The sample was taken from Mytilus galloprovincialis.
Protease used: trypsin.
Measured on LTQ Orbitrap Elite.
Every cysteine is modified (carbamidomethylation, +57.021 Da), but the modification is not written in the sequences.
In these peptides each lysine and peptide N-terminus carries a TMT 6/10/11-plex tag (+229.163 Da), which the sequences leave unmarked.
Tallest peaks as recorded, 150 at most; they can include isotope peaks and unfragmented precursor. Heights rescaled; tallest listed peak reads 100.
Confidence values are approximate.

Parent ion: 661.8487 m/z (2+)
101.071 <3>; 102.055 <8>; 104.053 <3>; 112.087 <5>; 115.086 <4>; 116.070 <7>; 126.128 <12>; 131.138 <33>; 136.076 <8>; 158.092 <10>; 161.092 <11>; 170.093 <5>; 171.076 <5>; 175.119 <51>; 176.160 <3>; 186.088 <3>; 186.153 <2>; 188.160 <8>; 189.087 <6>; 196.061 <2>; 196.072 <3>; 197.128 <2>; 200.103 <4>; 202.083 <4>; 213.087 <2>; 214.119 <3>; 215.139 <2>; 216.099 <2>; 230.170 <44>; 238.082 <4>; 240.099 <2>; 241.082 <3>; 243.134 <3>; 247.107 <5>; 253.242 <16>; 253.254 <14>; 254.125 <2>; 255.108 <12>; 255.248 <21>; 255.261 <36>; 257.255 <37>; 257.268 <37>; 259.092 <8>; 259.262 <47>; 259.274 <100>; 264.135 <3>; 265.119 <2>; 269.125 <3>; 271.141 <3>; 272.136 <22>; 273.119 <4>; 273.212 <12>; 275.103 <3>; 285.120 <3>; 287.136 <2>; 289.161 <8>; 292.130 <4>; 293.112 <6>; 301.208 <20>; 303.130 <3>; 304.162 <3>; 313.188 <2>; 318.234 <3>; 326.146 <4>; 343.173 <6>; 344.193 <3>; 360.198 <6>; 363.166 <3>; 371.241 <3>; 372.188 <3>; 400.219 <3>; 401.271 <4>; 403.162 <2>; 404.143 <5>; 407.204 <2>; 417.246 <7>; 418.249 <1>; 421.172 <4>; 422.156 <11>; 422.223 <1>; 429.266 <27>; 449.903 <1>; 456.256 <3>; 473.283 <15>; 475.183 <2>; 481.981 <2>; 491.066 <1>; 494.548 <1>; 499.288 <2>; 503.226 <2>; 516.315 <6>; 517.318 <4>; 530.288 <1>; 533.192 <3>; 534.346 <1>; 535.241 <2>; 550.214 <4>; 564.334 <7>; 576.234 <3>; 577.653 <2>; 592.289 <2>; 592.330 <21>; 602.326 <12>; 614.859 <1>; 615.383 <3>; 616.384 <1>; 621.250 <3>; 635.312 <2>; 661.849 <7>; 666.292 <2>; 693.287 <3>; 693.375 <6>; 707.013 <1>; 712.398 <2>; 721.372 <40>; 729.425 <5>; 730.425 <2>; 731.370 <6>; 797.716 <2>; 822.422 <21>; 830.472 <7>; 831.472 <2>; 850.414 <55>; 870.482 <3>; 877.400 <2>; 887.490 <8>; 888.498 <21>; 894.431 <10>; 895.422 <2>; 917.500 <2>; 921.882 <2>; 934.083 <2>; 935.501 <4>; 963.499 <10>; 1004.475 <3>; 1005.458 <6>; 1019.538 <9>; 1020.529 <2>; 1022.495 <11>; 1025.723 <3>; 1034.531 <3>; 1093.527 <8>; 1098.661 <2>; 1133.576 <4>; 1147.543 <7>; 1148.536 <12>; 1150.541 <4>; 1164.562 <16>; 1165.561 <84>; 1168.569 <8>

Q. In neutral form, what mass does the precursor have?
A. Taking the proton mass 1.00728 off the m/z and then multiplying by 2 gives 1321.683 Da.

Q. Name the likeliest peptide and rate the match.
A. AQYEEIANR - 0.99

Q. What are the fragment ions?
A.
mz,ion
850.414,b5
175.119,y1
230.170,cleaved tag
721.372,b4
131.138,reporter
429.266,b2
272.136,y2-NH3
592.330,b3
822.422,a5
301.208,b1
473.283,y4
273.212,a1
602.326,y5
126.128,reporter
1022.495,y8
422.156,int. YEE
894.431,y7
158.092,y1-NH3
963.499,b6
289.161,y2
102.055,imm. E
136.076,imm. Y
564.334,a3
661.849,p(2+)
731.370,y6
360.198,y3
343.173,y3-NH3
693.375,a4
1005.458,y8-NH3
112.087,imm. R-NH3
404.143,int. YEE-H2O
935.501,a6
550.214,int. QYEE
401.271,a2
421.172,int. QYE
456.256,y4-NH3
1034.531,b7
1004.475,y8-H2O
101.071,imm. Q
403.162,int. QYE-H2O
877.400,y7-NH3
535.241,int. YEEI

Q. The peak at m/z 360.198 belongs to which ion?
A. The m/z 360.198 peak is y3, meaning the last 3 residues (ANR), charge 1+.

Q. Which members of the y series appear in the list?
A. y1, y2, y3, y4, y5, y6, y7 and y8.